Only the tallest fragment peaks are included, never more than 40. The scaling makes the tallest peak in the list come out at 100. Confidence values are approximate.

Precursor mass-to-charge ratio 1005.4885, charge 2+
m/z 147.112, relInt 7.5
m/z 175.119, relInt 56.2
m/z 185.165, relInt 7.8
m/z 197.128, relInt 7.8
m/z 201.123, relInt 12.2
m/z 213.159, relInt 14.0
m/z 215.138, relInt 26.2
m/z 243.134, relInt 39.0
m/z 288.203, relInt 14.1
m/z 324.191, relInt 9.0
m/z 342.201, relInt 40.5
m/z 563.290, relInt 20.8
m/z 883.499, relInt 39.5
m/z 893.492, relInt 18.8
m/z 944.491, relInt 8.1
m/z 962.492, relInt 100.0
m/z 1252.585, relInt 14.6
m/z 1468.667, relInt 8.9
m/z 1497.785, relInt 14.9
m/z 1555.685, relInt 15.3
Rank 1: EIVLSSEN[Deamidated]DEPVVM[Oxidation]YLR, probability 75%; alternatively EIVLSSEN[Deamidated]DEP[Oxidation]VVMYLR, probability 20%
Measured neutral mass: 2008.962 Da
Explained peaks, taking the likeliest candidate:
m/z 147.112, relInt 7.5, ann none
m/z 175.119, relInt 56.2, ann y1
m/z 185.165, relInt 7.8, ann int IV-28
m/z 197.128, relInt 7.8, ann int PV
m/z 201.123, relInt 12.2, ann int LS
m/z 213.159, relInt 14.0, ann int IV
m/z 215.138, relInt 26.2, ann a2
m/z 243.134, relInt 39.0, ann b2
m/z 288.203, relInt 14.1, ann y2
m/z 324.191, relInt 9.0, ann b3-18
m/z 342.201, relInt 40.5, ann b3
m/z 563.290, relInt 20.8, ann none
m/z 883.499, relInt 39.5, ann none
m/z 893.492, relInt 18.8, ann y7
m/z 944.491, relInt 8.1, ann none
m/z 962.492, relInt 100.0, ann none
m/z 1252.585, relInt 14.6, ann y10
m/z 1468.667, relInt 8.9, ann y12
m/z 1497.785, relInt 14.9, ann none
m/z 1555.685, relInt 15.3, ann y13

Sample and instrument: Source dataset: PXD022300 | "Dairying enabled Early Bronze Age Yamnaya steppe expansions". Experimental condition: organism: Homo sapiens; material: dental calculus (ancient). Enzymatic digestion was performed using trypsin. Spectra were acquired on Q Exactive HF.